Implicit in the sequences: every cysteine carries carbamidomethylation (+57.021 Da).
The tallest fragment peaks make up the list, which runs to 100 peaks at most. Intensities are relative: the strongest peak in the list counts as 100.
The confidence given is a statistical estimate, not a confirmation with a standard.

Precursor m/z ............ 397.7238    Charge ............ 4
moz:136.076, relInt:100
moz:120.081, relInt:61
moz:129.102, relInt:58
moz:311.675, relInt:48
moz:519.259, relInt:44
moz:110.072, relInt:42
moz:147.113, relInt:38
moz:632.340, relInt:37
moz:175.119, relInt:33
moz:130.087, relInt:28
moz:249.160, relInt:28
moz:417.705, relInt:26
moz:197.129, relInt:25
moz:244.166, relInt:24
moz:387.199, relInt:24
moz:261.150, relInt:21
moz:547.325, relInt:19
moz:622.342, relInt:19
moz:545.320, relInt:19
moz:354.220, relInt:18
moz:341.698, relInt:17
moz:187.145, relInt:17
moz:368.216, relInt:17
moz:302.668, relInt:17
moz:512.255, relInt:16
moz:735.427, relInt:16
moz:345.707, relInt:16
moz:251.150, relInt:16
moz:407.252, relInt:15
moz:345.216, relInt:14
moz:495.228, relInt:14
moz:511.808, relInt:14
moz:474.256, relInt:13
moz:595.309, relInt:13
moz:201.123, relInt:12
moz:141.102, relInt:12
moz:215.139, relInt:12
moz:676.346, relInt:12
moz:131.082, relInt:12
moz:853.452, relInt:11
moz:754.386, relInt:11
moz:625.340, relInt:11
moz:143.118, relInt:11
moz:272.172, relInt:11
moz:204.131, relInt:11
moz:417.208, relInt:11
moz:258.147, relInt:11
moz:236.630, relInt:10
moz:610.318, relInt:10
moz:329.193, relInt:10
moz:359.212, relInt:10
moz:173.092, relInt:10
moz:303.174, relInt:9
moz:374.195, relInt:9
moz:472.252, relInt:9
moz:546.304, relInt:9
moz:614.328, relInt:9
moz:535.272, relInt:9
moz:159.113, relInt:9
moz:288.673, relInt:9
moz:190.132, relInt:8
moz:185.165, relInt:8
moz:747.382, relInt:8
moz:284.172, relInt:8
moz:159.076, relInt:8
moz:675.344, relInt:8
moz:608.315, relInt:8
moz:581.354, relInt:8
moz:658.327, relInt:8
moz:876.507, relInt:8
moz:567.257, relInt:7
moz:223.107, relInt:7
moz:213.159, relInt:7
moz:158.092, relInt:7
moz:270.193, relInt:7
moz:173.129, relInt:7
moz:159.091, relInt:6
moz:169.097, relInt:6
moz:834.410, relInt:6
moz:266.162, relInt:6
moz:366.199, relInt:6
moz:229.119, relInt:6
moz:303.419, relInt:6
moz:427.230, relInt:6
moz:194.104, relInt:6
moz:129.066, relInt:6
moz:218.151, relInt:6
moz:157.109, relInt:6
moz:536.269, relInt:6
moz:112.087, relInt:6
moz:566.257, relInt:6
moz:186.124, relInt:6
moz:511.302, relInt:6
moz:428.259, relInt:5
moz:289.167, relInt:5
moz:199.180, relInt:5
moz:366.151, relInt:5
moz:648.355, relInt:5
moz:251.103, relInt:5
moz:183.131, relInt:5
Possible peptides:
* RLHNTIVEINNHK, 99%
PTMs: none
Theoretical neutral mass: 1586.8641 Da
Intensity explained: 31%
Bond coverage: 10 of 12
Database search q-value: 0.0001
Order taken from the database: R1-L2
Fragment assignments: imm H (110.072); imm R-NH3 (112.087); y1-H2O (129.102); y1-NH3 (130.087); y1 (147.113); b3^2+ (204.131); b4^2+ (261.150); y2-H2O (266.162); b2 (270.193); y2 (284.172); b5-H2O^2+ (302.668); b5^2+ (311.675); b6-H2O^2+ (359.212); int. NNH (366.151); b6^2+ (368.216); b3 (407.252); y7^2+ (427.230); y4-NH3 (495.228); y4 (512.255); y5-NH3 (608.315); b5 (622.342); y5 (625.340); b6 (735.427); y6 (754.386); y7 (853.452)

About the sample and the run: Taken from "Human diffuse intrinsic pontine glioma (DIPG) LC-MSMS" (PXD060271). Taxon: Homo sapiens. Recorded for this sample: material: cells; extract: anti-Flag immunoprecipitation. The peptides result from digestion with trypsin. The instrument was Q Exactive HF, and the fragmentation method was HCD.